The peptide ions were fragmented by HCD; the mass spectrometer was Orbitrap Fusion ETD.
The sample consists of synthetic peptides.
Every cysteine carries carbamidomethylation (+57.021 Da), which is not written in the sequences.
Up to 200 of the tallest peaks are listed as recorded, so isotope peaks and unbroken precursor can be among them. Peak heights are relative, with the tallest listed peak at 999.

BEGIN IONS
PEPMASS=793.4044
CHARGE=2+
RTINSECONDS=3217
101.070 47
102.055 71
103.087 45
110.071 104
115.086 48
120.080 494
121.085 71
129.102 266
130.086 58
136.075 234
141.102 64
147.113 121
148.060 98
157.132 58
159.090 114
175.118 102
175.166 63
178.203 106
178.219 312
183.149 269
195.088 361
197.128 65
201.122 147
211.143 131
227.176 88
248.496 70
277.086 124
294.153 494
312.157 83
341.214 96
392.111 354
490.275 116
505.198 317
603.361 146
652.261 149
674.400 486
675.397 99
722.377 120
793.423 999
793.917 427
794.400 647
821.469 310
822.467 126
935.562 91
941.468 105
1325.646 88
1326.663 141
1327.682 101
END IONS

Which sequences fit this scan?
GHVPVLAFIM[+15.9949]EDLE, probability 0.99

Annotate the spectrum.
| m/z | ion |
|---|---|
| 148.060 | y1 |
| 652.261 | y5 |
| 195.088 | b2 |
| 294.153 | b3 |
| 490.275 | b5 |
| 603.361 | b6 |
| 674.400 | b7 |
| 821.469 | b8 |
| 1325.646 | b12 |
| 197.128 | VP internal |
| 277.086 | M[+15.9949]E internal |
| 392.111 | M[+15.9949]ED internal |
| 505.198 | IM[+15.9949]ED internal |
| 102.055 | imm E |
| 110.071 | imm H |
| 120.080 | imm F |
| 121.085 | imm F 13C |
| 675.397 | b7 13C |
| 822.467 | b8 13C |
| 1326.663 | b12 13C |
| 1327.682 | b12 13C2 |

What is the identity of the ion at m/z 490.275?
m/z 490.275, ion b5, the first 5 residues (GHVPV), charge 1+.

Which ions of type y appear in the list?
y1 and y5.